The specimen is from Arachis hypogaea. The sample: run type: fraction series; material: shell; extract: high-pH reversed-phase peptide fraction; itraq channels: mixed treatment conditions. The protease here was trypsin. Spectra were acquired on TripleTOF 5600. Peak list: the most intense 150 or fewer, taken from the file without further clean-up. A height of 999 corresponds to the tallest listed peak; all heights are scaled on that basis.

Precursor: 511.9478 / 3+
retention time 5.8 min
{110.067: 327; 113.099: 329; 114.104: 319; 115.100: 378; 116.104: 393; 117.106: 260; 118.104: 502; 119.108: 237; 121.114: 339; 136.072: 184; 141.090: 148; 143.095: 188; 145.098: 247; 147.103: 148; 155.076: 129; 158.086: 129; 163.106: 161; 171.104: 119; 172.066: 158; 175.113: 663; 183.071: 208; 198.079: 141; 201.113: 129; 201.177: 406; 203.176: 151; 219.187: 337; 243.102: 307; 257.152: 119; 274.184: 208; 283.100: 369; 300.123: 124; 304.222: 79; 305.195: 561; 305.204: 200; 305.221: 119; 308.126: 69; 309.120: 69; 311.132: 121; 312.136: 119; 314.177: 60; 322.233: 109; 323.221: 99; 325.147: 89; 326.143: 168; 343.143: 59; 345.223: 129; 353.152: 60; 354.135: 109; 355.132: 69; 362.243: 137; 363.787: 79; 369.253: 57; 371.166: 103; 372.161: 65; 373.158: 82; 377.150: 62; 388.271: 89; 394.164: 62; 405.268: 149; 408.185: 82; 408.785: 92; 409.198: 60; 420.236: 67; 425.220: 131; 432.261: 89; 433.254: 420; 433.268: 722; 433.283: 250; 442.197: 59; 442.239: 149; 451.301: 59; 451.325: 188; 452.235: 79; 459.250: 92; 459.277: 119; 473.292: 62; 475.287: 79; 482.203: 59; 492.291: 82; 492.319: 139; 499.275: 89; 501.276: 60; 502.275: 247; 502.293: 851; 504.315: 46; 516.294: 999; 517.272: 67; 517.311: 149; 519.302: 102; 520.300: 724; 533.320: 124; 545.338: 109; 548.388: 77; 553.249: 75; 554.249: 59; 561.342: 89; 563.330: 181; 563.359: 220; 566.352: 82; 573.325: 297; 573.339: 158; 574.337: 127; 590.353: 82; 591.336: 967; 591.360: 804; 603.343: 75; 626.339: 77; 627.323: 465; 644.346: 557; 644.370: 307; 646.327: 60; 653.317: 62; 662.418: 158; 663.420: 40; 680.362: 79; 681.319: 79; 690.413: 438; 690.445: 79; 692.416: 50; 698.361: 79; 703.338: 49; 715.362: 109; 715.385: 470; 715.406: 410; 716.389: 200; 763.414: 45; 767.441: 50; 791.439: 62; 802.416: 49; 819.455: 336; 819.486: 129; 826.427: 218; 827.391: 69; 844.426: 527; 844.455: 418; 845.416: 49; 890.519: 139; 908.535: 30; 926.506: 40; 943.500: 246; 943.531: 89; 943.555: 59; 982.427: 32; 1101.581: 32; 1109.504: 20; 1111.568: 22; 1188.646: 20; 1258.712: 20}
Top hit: (itraq8)-QSAVEAQGNAVR
P(correct): 0.99
Formula: C56[13C]7H108N21[15N]O22
Precursor mass error: +0.1 ppm
Explained intensity: 40%
Bond coverage: 9 of 11
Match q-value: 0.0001
Stretches of unproven order: G8-N9, V11-R12
Annotated peaks:
m/z 114.104: reporter ion
m/z 116.104: reporter ion
m/z 117.106: reporter ion
m/z 118.104: reporter ion
m/z 119.108: reporter ion
m/z 121.114: reporter ion
m/z 274.184: y2
m/z 345.223: y3
m/z 371.166: internal AQGN
m/z 405.268: a1
m/z 433.268: b1
m/z 442.239: y4-NH3
m/z 502.293: b2-H2O
m/z 516.294: y5
m/z 520.300: b2
m/z 573.325: b3-H2O
m/z 591.336: b3
m/z 627.323: y6-NH3
m/z 644.346: y6
m/z 690.413: b4
m/z 698.361: y7-NH3
m/z 715.385: y7
m/z 716.389: y7 iso1
m/z 802.416: b5-NH3
m/z 819.455: b5
m/z 826.427: y8-H2O
m/z 827.391: y8-NH3
m/z 844.426: y8
m/z 943.500: y9
m/z 1101.581: y11